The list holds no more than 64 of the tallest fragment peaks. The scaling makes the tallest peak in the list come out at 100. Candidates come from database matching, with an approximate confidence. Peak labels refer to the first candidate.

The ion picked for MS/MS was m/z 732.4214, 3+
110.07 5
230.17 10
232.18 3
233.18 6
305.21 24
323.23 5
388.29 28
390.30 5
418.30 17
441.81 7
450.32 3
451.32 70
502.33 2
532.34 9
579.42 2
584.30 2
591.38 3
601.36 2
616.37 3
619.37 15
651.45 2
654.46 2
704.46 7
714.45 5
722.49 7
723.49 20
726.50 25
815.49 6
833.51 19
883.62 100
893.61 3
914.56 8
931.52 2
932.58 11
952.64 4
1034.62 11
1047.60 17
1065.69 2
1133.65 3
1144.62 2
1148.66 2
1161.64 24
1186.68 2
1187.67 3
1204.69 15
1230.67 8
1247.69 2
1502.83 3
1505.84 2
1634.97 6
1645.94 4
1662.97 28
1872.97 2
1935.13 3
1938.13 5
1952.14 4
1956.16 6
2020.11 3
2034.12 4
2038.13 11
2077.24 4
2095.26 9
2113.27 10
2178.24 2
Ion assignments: 451.32 = y1 +K(tmtpro); 883.62 = y2 +K(tmtpro); 1034.62 = y3 +C(triox); 1148.66 = y4 +N; 418.30 = b1 +(tmtpro)-I; 532.34 = b2 +N; 619.37 = b3 +S; 833.51 = b5 +IT; 932.58 = b6 +V; 1047.60 = b7 +D; 1161.64 = b8 +N; 601.36 = b3-H2O; 714.45 = b4-H2O; 815.49 = b5-H2O; 914.56 = b6-H2O; 1144.62 = b8-NH3; 390.30 = a1; 591.38 = a3; 1133.65 = a8; 584.30 = internal C(triox)K(tmtpro); 305.21 = cleaved tag
Assignment: (tmtpro)-INSITVDNC(triox)K(tmtpro)K(tmtpro)
Posterior probability: 90%
Elemental formula: C75[13C]21H166N18[15N]6O30S | Calculated monoisotopic mass: 2194.2449 Da | Error: -1.2 ppm | Explained intensity: 56% | Backbone bonds with an ion: 9 of 10 | Taxon: Rattus norvegicus | Order taken from the database: I4-T5

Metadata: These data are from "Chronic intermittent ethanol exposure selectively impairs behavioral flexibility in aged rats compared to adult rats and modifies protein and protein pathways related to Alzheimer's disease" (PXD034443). Sample origin: Rattus norvegicus. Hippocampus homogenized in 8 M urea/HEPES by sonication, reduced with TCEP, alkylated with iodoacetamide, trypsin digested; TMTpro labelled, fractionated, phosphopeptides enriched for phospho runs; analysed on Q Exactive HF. Sample details: material: hippocampus; time: aged (70 weeks old at start); tmt mix: ethanol gavage and water gavage rats; fraction: 10. Cleaved with trypsin. Which instrument? Q Exactive HF.